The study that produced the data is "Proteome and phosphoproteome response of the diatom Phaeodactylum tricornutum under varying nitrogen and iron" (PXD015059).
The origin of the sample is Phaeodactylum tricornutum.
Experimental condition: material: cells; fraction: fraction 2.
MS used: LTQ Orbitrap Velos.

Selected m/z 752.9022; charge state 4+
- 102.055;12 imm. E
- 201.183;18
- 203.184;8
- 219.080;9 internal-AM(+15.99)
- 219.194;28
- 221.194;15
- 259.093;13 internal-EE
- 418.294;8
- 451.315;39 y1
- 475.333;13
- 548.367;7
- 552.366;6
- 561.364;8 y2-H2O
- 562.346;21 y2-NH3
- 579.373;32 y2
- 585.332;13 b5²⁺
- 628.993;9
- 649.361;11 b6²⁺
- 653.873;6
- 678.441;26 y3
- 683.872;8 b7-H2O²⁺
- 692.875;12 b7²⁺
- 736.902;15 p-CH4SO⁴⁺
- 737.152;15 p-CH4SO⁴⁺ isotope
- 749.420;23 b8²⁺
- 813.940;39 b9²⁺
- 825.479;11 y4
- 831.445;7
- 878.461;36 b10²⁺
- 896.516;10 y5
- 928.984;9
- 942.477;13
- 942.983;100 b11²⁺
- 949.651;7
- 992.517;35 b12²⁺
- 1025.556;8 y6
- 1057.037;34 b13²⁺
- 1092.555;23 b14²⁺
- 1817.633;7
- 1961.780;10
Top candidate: (+304.21)-TTK(+304.21)DDQSLEEEVEAM(+15.99)VQK(+304.21)
Assignment confidence: almost certain, 99%
Other candidates: n/a
PTMs: an iTRAQ 8-plex tag on the N-terminus, an iTRAQ 8-plex tag on K3, oxidation on M15 and an iTRAQ 8-plex tag on K18; Calculated monoisotopic mass: 3007.5788 Da; Intensity explained: 76%; Measured neutral mass: 3007.580 Da